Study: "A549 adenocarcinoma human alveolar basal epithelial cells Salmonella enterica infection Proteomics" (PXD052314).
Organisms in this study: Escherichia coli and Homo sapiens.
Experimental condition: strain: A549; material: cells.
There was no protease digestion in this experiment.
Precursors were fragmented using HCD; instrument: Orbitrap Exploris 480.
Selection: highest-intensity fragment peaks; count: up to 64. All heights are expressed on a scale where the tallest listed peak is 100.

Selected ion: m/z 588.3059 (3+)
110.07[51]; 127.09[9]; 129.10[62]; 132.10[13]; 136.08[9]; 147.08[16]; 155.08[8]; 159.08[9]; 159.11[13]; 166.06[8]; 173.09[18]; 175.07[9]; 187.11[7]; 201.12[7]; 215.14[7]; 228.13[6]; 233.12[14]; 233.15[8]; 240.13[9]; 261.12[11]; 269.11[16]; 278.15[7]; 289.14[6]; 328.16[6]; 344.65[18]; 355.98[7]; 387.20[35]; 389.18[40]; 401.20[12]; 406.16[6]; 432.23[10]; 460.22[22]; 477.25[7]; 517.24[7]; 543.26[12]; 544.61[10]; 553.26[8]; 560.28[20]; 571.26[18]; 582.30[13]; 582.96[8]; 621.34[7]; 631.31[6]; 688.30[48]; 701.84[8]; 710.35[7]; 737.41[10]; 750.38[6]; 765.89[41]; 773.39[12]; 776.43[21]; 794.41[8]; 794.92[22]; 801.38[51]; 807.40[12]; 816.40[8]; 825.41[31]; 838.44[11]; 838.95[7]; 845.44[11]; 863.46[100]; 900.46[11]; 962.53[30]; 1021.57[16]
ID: SSDNRQIVSGSRDKTI (almost certain)
Modified residues: none
Elemental formula: C70H123N25O28
Explained intensity: 49%
Bond coverage: 10 of 15
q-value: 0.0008
From protein: Small ribosomal subunit protein RACK1 (RACK1, P63244)
Location: 114-129
Protein's organism: Homo sapiens
Measured neutral mass: 1761.896 Da
Order not shown by the fragments: N4-Q6, G10-D13
Fragment annotation:
- 132.10: y1
- 233.15: y2
- 776.43: y7
- 863.46: y8
- 432.23: y8++
- 962.53: y9
- 737.41: y13++
- 794.92: y14++
- 838.44: y15++
- 175.07: b2
- 688.30: b6
- 344.65: b6++
- 801.38: b7
- 401.20: b7++
- 900.46: b8
- 701.84: b13++
- 765.89: b14++
- 816.40: b15++
- 215.14: y2-H2O
- 845.44: y8-H2O
- 807.40: b15-H2O++
- 147.08: a2
- 773.39: a7
- 582.30: precursor-H2O+++
- 159.11: VS-CO internal
- 187.11: VS internal